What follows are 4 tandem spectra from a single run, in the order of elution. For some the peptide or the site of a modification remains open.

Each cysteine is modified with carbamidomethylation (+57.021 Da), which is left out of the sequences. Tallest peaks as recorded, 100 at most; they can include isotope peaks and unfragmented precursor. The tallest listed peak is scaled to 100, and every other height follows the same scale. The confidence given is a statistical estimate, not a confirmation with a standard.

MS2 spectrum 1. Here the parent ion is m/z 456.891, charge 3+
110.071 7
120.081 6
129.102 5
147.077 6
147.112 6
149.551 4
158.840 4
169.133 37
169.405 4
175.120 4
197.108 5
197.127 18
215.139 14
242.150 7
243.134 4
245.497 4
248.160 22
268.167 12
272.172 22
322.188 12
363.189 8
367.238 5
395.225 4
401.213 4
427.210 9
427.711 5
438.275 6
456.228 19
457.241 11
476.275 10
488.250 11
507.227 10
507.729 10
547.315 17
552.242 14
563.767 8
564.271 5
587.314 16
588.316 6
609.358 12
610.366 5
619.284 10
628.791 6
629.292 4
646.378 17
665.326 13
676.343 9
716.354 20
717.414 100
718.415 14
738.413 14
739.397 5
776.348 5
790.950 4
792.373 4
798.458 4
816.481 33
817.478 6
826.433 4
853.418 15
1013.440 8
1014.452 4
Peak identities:
* 175.12 = y1
* 272.17 = y2
* 401.21 = y3
* 488.25 = y4
* 587.31 = y5
* 716.35 = y6
* 853.42 = y7
* 427.21 = y7++
* 1013.44 = y8
* 507.23 = y8++
* 563.77 = y9++
* 243.13 = b2
* 619.28 = y10-H2O++
* 215.14 = a2
* 110.07 = imm. H
* 427.71 = y7++ isotope
* 507.73 = y8++ isotope
* 564.27 = y9++ isotope
* 588.32 = y5 isotope
* 1014.45 = y8 isotope
Assignment: LEICHEVSEPR
Posterior probability: 99%
Competing matches: none found
Stretches of unproven order: L1-E2

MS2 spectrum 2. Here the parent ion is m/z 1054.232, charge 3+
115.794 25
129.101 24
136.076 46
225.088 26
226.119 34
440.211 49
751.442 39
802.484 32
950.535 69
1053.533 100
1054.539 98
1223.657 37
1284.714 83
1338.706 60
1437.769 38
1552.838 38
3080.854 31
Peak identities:
* 751.44 = y7
* 950.54 = y9
* 1223.66 = y12
* 1338.71 = y13
* 1437.77 = y14
* 802.48 = b7
* 1284.71 = b12
* 129.10 = y1-H2O
* 226.12 = QP internal
* 136.08 = imm. Y
Assignment: KYLLGVQPAWGAPGAVDVDSSVAQYTGGIIK
Posterior probability: 60%
Competing matches: none found

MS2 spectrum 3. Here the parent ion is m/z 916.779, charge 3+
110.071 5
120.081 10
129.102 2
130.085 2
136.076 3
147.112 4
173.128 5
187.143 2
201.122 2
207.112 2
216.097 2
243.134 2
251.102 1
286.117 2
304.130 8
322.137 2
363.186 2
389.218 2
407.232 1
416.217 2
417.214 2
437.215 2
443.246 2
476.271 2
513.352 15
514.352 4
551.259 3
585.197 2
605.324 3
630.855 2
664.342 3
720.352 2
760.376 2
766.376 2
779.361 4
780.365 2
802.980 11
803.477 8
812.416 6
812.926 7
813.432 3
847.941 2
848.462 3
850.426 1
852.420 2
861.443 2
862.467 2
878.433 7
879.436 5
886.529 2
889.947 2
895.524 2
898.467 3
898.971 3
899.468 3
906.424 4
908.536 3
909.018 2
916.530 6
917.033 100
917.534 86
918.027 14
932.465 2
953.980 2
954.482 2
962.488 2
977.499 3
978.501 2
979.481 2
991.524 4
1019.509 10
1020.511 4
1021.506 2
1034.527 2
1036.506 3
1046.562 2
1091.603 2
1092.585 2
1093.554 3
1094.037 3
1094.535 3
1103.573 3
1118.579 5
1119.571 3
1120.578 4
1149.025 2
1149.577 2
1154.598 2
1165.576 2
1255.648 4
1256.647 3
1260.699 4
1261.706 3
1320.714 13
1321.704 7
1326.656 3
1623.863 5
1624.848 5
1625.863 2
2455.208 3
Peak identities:
* 147.11 = y1
* 363.19 = y3
* 476.27 = y4
* 605.32 = y5
* 720.35 = y6
* 906.42 = y7
* 1019.51 = y8
* 1118.58 = y9
* 1255.65 = y10
* 1326.66 = y11
* 1623.86 = y14
* 812.42 = y14++
* 847.94 = y15++
* 898.47 = y16++
* 962.49 = y17++
* 322.14 = b3
* 129.10 = y1-H2O
* 130.09 = y1-NH3
* 889.95 = y16-NH3++
* 953.98 = y17-NH3++
* 1149.03 = y20-NH3++
* 304.13 = b3-H2O
* 417.21 = b4-H2O
* 2455.21 = b22-H2O
* 207.11 = a2
* 416.22 = SSLQ internal
* 110.07 = imm. H
* 120.08 = imm. F
* 898.97 = y16++ isotope
* 899.47 = y16++ 2nd isotope
* 954.48 = y17-NH3++ isotope
* 1020.51 = y8 isotope
* 1021.51 = y8 2nd isotope
* 1256.65 = y10 isotope
Assignment: FSSLQDM(+15.99)QTAPSLAHVLWDELSEK
Posterior probability: 99%
Competing matches: none found
Stretches of unproven order: F1-S3, L4-M7, P11-L13, S22-E23

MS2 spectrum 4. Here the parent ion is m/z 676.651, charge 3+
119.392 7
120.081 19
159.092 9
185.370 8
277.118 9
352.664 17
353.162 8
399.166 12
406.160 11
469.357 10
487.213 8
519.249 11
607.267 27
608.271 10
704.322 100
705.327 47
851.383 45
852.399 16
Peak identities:
* 607.27 = y5
* 704.32 = y6
* 352.66 = y6++
* 851.38 = y7
* 277.12 = b2
* 406.16 = b3
* 519.25 = b4
* 399.17 = PDW internal
* 120.08 = imm. F
* 159.09 = imm. W
* 353.16 = y6++ isotope
* 608.27 = y5 isotope
* 705.33 = y6 isotope
Assignment: FEELFPDWIFPSESER
Posterior probability: 90%
Competing matches: none found
Stretches of unproven order: F1-E2, F5-I9, S12-R16

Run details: The sample material stems from Rattus norvegicus. The study asks whether Arc/Arg3.1 forms oligomers in mammalian brain, using in situ crosslinking, Arc immunoprecipitation and SDS-PAGE. Gel bands matching Arc monomer, dimer or oligomer sizes were excised and analysed by LC-MS/MS to confirm Arc in them. Dentate gyrus tissue after LTP induction in rats was compared with contralateral control tissue by immunoblotting. Enzyme: trypsin. Data were collected with HCD fragmentation on Orbitrap Exploris 480.